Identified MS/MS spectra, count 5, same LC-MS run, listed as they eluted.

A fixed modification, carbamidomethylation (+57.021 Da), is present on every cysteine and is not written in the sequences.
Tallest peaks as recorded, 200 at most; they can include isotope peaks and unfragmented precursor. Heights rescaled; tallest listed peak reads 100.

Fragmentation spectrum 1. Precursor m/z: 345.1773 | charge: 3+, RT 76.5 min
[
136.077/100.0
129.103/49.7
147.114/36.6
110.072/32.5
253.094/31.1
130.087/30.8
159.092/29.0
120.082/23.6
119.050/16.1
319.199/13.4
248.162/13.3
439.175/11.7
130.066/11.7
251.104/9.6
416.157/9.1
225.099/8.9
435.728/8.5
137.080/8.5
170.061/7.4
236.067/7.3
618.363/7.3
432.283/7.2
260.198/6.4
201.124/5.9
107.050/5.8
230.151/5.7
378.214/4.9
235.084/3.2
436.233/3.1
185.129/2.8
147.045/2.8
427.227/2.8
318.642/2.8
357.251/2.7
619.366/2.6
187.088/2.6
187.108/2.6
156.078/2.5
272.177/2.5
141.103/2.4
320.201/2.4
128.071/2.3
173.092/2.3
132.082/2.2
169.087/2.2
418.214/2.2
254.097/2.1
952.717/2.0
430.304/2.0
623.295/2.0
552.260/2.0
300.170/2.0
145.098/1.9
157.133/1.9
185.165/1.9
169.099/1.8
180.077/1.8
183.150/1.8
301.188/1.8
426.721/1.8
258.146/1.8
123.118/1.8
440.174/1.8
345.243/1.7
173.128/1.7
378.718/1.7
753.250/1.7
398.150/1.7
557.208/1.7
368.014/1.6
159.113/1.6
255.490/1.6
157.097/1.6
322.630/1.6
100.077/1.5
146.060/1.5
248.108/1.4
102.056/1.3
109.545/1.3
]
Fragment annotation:
147.114  y1
248.162  y2
319.199  y3
432.283  y4
618.363  y5
378.214  y6^2+
435.728  y7^2+
416.157  b3
129.103  y1-18
130.087  y1-17
230.151  y2-18
301.188  y3-18
426.721  y7-18^2+
398.150  b3-18
251.104  a2
145.098  int AT-28
157.133  int LA-28
173.092  int AT
185.129  int LA
225.099  int N[+0.9840]H-28
253.094  int N[+0.9840]H
272.177  int WL-28
300.170  int WL
439.175  int N[+0.9840]HW
552.260  int N[+0.9840]HWL
110.072  immonium H
136.077  immonium Y
159.092  immonium W
137.080  immonium Y isotope
254.097  int N[+0.9840]H isotope
320.201  y3 isotope
378.718  y6^2+ isotope
436.233  y7^2+ isotope
440.174  int N[+0.9840]HW isotope
619.366  y5 isotope
Possible peptides:
1. YN[+0.9840]HWLATK	high

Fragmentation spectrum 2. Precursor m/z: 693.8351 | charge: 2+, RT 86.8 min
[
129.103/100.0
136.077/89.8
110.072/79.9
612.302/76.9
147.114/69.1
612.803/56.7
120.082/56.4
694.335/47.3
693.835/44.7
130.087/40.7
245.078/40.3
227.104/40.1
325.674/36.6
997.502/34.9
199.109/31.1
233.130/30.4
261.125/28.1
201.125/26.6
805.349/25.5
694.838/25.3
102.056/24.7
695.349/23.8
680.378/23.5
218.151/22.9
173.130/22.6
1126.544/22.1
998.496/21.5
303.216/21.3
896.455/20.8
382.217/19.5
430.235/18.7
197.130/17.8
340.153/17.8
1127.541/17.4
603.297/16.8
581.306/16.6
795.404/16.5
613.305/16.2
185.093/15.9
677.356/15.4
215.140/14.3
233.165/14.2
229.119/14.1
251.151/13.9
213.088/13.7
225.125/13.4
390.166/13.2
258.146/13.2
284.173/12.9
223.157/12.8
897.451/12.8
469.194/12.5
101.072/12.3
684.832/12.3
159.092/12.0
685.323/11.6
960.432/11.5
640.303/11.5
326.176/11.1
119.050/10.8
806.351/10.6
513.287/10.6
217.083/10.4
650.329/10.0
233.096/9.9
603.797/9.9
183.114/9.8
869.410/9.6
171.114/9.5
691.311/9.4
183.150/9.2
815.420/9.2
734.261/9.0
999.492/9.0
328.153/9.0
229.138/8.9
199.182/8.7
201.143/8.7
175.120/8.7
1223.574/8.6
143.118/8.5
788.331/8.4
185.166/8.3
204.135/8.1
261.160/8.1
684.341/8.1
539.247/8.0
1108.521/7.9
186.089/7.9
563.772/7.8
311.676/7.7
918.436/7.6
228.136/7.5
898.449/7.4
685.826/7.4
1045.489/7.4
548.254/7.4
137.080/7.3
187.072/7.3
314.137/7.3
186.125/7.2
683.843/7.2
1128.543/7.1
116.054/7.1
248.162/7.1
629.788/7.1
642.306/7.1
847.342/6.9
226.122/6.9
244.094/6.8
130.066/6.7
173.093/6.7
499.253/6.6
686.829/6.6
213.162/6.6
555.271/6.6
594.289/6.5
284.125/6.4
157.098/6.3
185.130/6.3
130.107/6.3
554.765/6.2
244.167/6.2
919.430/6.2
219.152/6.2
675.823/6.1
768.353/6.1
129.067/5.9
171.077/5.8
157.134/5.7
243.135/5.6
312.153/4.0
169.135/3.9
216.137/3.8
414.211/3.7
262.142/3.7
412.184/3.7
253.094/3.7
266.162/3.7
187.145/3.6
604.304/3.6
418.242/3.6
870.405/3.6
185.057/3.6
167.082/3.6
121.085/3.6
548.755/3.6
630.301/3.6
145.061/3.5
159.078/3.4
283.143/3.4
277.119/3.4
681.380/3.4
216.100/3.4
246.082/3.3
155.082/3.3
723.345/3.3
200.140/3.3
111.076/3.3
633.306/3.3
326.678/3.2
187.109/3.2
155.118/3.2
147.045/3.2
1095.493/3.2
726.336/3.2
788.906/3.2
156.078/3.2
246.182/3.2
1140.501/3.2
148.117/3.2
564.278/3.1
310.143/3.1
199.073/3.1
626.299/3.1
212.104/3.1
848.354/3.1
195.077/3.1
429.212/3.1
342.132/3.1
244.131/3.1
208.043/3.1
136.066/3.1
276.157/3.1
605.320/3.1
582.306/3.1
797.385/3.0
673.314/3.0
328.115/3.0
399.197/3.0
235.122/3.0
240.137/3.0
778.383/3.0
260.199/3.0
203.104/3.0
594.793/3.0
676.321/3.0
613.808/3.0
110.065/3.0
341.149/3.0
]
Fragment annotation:
147.114  y1
303.216  y2
418.242  y3
581.306  y4
680.378  y5
795.404  y6
896.455  y7
997.502  y8
499.253  y8^2+
1126.544  y9
563.772  y9^2+
612.302  y10^2+
261.125  b2
390.166  b3
129.103  y1-18
130.087  y1-17
778.383  y6-17
1108.521  y9-18
554.765  y9-18^2+
603.297  y10-18^2+
233.130  a2
684.832  p-18^2+
685.323  p-17^2+
693.835  p^2+
310.143  int PET-18
328.153  int PET
102.056  immonium E
136.077  immonium Y
130.107  y1-18 isotope
137.080  immonium Y isotope
148.117  y1 isotope
555.271  y9-18^2+ isotope
564.278  y9^2+ isotope
582.306  y4 isotope
603.797  y10-18^2+ isotope
604.304  y10-18^2+ 2nd isotope
612.803  y10^2+ isotope
613.305  y10^2+ 2nd isotope
613.808  y10^2+ 3rd isotope
681.380  y5 isotope
685.826  p-17^2+ isotope
694.335  p^2+ isotope
694.838  p^2+ 2nd isotope
897.451  y7 isotope
898.449  y7 2nd isotope
1127.541  y9 isotope
1128.543  y9 2nd isotope
Possible peptides:
1. YPETTDVYDRK	high

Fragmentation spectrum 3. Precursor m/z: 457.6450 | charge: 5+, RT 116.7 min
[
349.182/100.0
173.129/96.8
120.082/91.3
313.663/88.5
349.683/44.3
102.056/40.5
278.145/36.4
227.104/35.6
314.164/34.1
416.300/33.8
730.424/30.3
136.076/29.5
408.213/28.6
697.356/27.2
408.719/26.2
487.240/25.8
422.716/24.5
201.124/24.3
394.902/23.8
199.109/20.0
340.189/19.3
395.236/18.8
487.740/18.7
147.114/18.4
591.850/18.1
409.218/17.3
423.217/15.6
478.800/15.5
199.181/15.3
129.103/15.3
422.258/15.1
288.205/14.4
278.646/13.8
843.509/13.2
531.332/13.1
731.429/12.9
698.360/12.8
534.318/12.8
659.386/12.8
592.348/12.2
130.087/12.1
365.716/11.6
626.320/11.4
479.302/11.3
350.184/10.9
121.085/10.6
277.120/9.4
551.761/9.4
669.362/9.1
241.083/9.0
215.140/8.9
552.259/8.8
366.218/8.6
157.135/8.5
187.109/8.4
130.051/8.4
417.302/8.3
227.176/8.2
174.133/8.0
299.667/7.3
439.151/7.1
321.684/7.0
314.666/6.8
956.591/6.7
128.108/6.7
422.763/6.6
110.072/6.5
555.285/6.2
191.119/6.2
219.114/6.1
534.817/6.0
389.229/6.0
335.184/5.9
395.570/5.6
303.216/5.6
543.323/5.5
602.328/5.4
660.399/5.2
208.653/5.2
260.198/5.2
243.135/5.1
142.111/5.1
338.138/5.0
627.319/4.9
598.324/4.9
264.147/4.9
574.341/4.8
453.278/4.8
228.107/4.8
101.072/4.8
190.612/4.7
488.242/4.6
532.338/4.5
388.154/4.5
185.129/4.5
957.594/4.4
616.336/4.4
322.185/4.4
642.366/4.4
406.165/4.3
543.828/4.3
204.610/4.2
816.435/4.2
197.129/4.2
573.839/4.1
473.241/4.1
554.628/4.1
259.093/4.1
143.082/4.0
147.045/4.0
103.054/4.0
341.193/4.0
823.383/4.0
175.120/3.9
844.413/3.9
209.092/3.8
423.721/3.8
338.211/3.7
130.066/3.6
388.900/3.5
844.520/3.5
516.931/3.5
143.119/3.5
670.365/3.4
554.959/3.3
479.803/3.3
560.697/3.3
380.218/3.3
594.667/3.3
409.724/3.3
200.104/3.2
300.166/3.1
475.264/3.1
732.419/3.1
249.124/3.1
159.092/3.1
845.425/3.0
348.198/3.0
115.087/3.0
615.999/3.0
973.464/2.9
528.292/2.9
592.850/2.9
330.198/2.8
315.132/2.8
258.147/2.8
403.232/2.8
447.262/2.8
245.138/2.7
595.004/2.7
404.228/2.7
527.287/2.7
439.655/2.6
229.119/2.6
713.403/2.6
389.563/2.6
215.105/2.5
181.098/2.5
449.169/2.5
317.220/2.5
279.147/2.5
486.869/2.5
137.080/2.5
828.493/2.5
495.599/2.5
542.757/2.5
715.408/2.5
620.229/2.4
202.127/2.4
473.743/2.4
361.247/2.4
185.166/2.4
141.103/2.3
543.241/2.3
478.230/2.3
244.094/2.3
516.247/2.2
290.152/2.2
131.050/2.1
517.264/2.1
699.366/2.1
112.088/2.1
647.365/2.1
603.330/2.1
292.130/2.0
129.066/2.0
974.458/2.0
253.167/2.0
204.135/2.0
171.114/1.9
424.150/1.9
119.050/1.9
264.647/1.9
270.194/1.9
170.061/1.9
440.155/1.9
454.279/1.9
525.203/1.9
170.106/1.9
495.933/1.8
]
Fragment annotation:
147.114  y1
303.216  y2
416.300  y3
208.653  y3^2+
531.332  y4
659.386  y5
330.198  y5^2+
730.424  y6
365.716  y6^2+
843.509  y7
422.258  y7^2+
956.591  y8
478.800  y8^2+
543.323  y9^2+
591.850  y10^2+
394.902  y10^3+
408.213  b4
204.610  b4^2+
555.285  b5
278.145  b5^2+
626.320  b6
313.663  b6^2+
697.356  b7
349.182  b7^2+
422.716  b8^2+
973.464  b9
487.240  b9^2+
551.761  b10^2+
129.103  y1-18
130.087  y1-17
642.366  y5-17
321.684  y5-17^2+
713.403  y6-17
534.318  y9-18^2+
647.365  y11-18^2+
478.230  b9-18^2+
542.757  b10-18^2+
543.241  b10-17^2+
380.218  a4
527.287  a5
598.324  a6
669.362  a7
115.087  int AA-28
143.082  int AA
157.135  int LA-28
185.129  int LA
191.119  int FA-28
199.109  int EP-28
199.181  int LL-28
200.104  int AQ
201.124  int DI-28
209.092  int EP-18
215.140  int EL-28
219.114  int FA
227.104  int EP
227.176  int LL
229.119  int DI
241.083  int EE-18
243.135  int EL
244.094  int QD
249.124  int FE-28
259.093  int EE
270.194  int IR
277.120  int FE
290.152  int FAA
315.132  int AQD
340.189  int PEL
388.154  int FEE-18
406.165  int FEE
101.072  immonium Q
102.056  immonium E
110.072  immonium H
112.088  immonium R-17
120.082  immonium F
121.085  immonium F isotope
202.127  int DI-28 isotope
228.107  int EP isotope
278.646  b5^2+ isotope
279.147  b5^2+ 2nd isotope
314.164  b6^2+ isotope
314.666  b6^2+ 2nd isotope
322.185  y5-17^2+ isotope
341.193  int PEL isotope
349.683  b7^2+ isotope
350.184  b7^2+ 2nd isotope
366.218  y6^2+ isotope
395.236  y10^3+ isotope
395.570  y10^3+ 2nd isotope
409.218  b4 isotope
417.302  y3 isotope
422.763  y7^2+ isotope
423.217  b8^2+ isotope
423.721  b8^2+ 2nd isotope
479.302  y8^2+ isotope
479.803  y8^2+ 2nd isotope
487.740  b9^2+ isotope
488.242  b9^2+ 2nd isotope
532.338  y4 isotope
534.817  y9-18^2+ isotope
543.828  y9^2+ isotope
552.259  b10^2+ isotope
592.348  y10^2+ isotope
592.850  y10^2+ 2nd isotope
627.319  b6 isotope
670.365  a7 isotope
698.360  b7 isotope
699.366  b7 2nd isotope
731.429  y6 isotope
957.594  y8 isotope
974.458  b9 isotope
Possible peptides:
1. RGGHFAAFEEPELLAQDIRK	high

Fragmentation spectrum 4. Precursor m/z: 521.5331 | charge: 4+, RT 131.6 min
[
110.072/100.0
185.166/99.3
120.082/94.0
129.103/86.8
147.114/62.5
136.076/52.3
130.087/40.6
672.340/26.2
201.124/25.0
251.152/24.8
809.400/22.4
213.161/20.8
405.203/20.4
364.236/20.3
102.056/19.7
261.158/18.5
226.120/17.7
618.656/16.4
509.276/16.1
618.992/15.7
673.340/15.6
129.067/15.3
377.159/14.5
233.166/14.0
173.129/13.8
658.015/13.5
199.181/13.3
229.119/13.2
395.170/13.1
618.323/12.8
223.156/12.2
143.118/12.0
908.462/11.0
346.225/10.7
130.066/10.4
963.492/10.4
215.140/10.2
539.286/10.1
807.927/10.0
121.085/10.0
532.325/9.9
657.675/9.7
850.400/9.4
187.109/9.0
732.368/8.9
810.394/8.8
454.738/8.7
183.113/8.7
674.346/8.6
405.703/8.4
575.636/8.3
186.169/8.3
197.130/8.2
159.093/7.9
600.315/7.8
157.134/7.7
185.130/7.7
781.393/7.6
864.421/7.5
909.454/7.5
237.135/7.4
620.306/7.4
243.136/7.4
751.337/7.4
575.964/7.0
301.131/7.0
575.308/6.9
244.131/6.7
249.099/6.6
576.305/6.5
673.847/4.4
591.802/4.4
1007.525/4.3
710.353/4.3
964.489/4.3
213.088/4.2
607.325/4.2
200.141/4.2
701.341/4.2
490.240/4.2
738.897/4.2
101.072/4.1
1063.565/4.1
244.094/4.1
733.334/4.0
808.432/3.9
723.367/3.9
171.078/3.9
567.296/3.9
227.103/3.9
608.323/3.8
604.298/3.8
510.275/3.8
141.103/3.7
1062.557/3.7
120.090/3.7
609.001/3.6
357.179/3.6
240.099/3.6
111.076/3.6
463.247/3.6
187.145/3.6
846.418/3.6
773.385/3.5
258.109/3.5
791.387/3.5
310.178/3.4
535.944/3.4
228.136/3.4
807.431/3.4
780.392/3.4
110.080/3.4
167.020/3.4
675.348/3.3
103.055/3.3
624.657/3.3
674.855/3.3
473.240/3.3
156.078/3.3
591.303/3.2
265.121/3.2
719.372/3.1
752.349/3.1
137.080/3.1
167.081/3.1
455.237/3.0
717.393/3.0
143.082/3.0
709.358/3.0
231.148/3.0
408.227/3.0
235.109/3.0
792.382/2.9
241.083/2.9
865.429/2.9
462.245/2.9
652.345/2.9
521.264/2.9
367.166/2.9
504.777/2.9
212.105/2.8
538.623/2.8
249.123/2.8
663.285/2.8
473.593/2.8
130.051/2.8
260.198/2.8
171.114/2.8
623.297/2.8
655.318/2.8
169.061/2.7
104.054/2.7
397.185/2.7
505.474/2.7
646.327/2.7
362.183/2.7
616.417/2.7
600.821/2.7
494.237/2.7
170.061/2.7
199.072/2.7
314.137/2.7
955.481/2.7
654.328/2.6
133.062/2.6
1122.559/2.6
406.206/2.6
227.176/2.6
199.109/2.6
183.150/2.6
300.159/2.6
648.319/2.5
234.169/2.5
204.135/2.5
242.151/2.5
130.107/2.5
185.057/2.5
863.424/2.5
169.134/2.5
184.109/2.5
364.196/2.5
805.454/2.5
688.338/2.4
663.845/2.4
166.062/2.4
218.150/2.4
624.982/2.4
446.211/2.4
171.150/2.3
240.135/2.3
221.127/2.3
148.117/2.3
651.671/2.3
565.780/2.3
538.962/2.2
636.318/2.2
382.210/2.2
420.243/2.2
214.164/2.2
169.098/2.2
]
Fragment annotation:
147.114  y1
261.158  y2
408.227  y3
509.276  y4
672.340  y5
809.400  y6
405.203  y6^2+
908.462  y7
454.738  y7^2+
1007.525  y8
618.323  y10^2+
738.897  y12^2+
807.431  y13^2+
538.623  y13^3+
213.161  b2
607.325  b5
963.492  b8
129.103  y1-18
130.087  y1-17
244.131  y2-17
654.328  y5-18
655.318  y5-17
791.387  y6-18
473.240  b8-18^2+
185.166  a2
201.124  int VE-28
223.156  int HI-28
229.119  int VE
237.135  int VH
240.099  int EQ-18
242.151  int IQ
244.094  int QD
249.123  int TF
251.152  int HI
258.109  int EQ
265.121  int YT
301.131  int HY
357.179  int VEQ
377.159  int EQH-18
395.170  int EQH
494.237  int VEQH
101.072  immonium Q
102.056  immonium E
110.072  immonium H
120.082  immonium F
136.076  immonium Y
111.076  immonium H isotope
121.085  immonium F isotope
137.080  immonium Y isotope
148.117  y1 isotope
186.169  a2 isotope
214.164  b2 isotope
405.703  y6^2+ isotope
406.206  y6^2+ 2nd isotope
455.237  y7^2+ isotope
510.275  y4 isotope
538.962  y13^3+ isotope
673.340  y5 isotope
674.346  y5 2nd isotope
675.348  y5 3rd isotope
964.489  b8 isotope
Possible peptides:
1. LVEQHIQDIVVHYTFNK	high

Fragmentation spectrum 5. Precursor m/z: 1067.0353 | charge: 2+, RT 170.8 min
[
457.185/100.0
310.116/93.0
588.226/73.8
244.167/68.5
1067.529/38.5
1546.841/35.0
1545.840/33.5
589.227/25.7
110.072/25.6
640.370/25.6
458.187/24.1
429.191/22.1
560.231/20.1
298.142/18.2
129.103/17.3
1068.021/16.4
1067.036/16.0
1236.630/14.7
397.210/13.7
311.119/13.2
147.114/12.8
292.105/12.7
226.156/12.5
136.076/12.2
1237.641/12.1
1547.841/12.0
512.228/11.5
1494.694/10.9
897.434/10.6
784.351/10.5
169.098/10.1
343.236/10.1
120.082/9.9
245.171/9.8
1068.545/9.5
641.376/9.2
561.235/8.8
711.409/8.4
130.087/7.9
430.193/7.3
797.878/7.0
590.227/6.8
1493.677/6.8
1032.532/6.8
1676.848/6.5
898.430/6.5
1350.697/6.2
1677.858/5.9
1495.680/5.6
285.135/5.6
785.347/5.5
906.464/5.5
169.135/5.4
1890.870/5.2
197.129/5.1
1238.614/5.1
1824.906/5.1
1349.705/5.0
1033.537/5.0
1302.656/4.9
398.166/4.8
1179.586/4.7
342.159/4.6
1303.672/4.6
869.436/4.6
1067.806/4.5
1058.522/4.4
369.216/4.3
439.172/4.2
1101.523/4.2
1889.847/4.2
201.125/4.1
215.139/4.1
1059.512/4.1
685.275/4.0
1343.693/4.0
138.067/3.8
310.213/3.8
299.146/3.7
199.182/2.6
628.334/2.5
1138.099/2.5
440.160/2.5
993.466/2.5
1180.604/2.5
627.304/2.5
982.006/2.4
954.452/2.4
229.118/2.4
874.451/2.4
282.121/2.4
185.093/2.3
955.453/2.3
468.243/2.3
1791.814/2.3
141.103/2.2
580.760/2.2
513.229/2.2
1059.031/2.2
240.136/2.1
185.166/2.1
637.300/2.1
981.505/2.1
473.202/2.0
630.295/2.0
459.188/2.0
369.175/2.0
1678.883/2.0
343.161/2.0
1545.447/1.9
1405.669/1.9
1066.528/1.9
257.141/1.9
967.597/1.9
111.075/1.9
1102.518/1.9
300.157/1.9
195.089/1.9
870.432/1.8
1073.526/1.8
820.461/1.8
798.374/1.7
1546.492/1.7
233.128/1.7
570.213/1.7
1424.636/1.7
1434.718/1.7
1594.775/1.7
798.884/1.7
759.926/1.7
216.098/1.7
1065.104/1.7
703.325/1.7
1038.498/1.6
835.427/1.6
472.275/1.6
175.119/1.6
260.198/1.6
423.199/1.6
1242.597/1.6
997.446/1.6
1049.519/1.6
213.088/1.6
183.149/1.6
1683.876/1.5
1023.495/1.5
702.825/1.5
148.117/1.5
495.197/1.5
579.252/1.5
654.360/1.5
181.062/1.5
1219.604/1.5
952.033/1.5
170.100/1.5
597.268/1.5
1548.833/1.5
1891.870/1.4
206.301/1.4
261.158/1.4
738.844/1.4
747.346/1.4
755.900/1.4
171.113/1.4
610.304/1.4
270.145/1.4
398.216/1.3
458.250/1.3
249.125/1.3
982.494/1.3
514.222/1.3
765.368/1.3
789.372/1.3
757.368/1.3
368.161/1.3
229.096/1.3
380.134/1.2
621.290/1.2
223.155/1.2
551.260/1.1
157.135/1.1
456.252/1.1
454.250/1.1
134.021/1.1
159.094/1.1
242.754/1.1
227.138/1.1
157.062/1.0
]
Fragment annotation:
147.114  y1
244.167  y2
343.236  y3
472.275  y4
640.370  y6
711.409  y7
1032.532  y10
1236.630  y12
1349.705  y13
1545.840  y15
310.116  b3
457.185  b4
588.226  b5
685.275  b6
784.351  b7
897.434  b8
954.452  b9
1101.523  b10
551.260  b10^2+
630.295  b12^2+
1493.677  b14
747.346  b14^2+
129.103  y1-18
130.087  y1-17
226.156  y2-18
227.138  y2-17
1219.604  y12-17
610.304  y12-17^2+
292.105  b3-18
439.172  b4-18
570.213  b5-18
621.290  b12-18^2+
702.825  b13-18^2+
282.121  a3
429.191  a4
560.231  a5
869.436  a8
1073.526  a10
1058.522  p-17^2+
1067.036  p^2+
141.103  int AP-28
169.098  int AP
169.135  int PV-28
171.113  int LG
195.089  int GH
197.129  int PV
201.125  int EV-28
229.118  int EV
240.136  int APA
257.141  int HF-28
285.135  int HF
298.142  int PAE
300.157  int AEV
310.213  int PVL
342.159  int GHF
369.175  int APAE
397.210  int PAEV
473.202  int GHFM
513.229  int HFMP
110.072  immonium H
120.082  immonium F
136.076  immonium Y
111.075  immonium H isotope
148.117  y1 isotope
170.100  int AP isotope
245.171  y2 isotope
299.146  int PAE isotope
311.119  b3 isotope
343.161  int GHF isotope
398.216  int PAEV isotope
430.193  a4 isotope
458.187  b4 isotope
459.188  b4 2nd isotope
561.235  a5 isotope
589.227  b5 isotope
590.227  b5 2nd isotope
641.376  y6 isotope
703.325  b13-18^2+ isotope
785.347  b7 isotope
870.432  a8 isotope
898.430  b8 isotope
955.453  b9 isotope
1033.537  y10 isotope
1059.031  p-17^2+ isotope
1067.529  p^2+ isotope
1068.021  p^2+ 2nd isotope
1102.518  b10 isotope
1237.641  y12 isotope
1350.697  y13 isotope
1546.841  y15 isotope
1547.841  y15 2nd isotope
1548.833  y15 3rd isotope
Possible peptides:
1. DGHFMPVLGFGTYAPAEVPK	high

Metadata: The sample under study is from Homo sapiens. Recorded for this sample: method: Q Exactive, LC-MS/MS. Ions fragmented via HCD.